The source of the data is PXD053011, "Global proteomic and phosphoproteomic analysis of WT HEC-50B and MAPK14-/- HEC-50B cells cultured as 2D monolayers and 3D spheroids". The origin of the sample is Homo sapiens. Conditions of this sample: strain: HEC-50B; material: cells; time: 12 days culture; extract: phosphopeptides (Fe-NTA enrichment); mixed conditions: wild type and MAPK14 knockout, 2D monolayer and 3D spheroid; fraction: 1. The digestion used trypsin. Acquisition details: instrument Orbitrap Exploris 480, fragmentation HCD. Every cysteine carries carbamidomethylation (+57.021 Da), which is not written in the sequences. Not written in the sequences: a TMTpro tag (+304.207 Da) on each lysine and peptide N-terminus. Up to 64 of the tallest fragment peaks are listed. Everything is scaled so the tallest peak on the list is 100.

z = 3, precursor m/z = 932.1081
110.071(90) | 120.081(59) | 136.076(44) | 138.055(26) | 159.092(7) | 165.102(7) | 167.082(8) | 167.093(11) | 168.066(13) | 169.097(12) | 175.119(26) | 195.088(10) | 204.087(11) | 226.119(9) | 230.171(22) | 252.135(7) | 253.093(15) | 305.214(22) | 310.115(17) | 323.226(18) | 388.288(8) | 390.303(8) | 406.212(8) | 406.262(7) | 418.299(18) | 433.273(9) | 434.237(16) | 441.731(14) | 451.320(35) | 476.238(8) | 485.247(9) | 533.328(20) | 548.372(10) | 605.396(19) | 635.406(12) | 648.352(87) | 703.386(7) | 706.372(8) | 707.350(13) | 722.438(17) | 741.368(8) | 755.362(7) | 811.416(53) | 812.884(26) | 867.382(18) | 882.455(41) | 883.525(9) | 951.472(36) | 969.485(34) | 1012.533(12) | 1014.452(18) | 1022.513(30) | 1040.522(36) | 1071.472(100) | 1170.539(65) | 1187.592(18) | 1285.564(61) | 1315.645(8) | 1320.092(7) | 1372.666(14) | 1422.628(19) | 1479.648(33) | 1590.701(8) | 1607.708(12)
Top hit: LDDYASAFQGHDVGFCCLGTTR 0.90
Molecular formula: C114[13C]7H181N31[15N]2O39S2
Monoisotopic mass: 2793.2811 Da
Precursor error: +7.6 ppm
Cleavages seen: 18 of 21
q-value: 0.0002
Residues whose order the peaks leave open: C17-L18, G19-T21
Ion assignments:
110.071: H immonium
120.081: F immonium
136.076: Y immonium
167.093: int(GH-CO)
175.119: y1
195.088: int(GH)
253.093: int(HD)
305.214: whole tag
310.115: int(GHD)
390.303: a1
418.299: b1
434.237: y4
533.328: b2
648.352: b3
707.350: y6
755.362: b11++
811.416: b4
812.884: b12++
867.382: y7
882.455: b5
951.472: b6-H2O
969.485: b6
1012.533: a7
1014.452: y8
1022.513: b7-H2O
1040.522: b7
1071.472: y9
1170.539: y10
1187.592: b8
1285.564: y11
1315.645: b9
1372.666: b10
1422.628: y12
1479.648: y13
1607.708: y14